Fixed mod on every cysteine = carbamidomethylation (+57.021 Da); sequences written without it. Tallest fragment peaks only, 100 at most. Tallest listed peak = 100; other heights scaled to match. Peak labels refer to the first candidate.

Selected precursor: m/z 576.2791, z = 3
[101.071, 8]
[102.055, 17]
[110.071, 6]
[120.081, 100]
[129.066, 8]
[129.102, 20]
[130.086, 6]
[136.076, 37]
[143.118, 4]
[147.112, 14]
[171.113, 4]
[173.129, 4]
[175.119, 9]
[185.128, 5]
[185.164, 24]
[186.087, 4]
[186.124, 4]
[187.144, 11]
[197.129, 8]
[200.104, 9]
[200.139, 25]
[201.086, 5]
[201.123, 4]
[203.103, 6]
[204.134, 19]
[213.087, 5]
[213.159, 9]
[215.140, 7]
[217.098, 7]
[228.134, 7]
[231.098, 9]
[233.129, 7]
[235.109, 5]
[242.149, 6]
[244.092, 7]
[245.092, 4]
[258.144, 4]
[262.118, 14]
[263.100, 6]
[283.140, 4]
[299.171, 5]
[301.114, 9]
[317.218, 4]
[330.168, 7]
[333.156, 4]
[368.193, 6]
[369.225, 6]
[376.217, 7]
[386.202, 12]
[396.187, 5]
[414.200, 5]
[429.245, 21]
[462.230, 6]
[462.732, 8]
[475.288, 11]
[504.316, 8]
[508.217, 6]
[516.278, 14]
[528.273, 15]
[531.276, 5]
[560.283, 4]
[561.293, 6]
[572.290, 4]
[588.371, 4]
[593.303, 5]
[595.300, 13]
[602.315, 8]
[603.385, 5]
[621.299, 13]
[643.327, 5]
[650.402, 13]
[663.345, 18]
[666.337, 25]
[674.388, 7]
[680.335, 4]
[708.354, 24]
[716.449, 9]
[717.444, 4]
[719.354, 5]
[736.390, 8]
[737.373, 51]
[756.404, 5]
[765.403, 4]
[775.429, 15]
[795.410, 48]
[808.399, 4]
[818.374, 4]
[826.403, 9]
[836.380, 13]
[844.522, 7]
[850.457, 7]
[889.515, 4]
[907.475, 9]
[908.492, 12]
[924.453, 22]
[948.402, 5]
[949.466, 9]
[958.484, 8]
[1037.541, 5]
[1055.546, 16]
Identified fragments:
- imm(F), 120.081
- imm(Y), 136.076
- y4, 429.245
- y1-18, 129.102
- y6, 663.345
- imm(E), 102.055
- y5, 516.278
- y1, 147.112
- b2, 231.098
- y7, 826.403
- imm(Q), 101.071
- b3, 330.168
- y1-17, 130.086
- a2, 203.103
- b2-18, 213.087
- b6, 643.327
- b5, 572.290
- y7-18, 808.399
- y2-17, 258.144
- internal-PGQ, 283.140
Peptide call: TEVLEAEEYFSPGQK
Probability correct: 0.99
Formula: C77H115N17O28 | Share of listed intensity explained: 29% | Backbone bonds with an ion: 9 of 14
Apparently also in the isolation window: FNAQVLTLPDTGHLPHVEASR, charge 4, m/z 576.30; its peaks: y1 175.119, b2 262.118, b3 333.156, y4 462.230, b5 560.283, y7 795.410, y8 908.492

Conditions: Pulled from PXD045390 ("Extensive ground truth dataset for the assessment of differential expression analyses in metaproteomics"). Proteins were proteolysed with trypsin. Spectra from Orbitrap Exploris 480, fragmentation method HCD.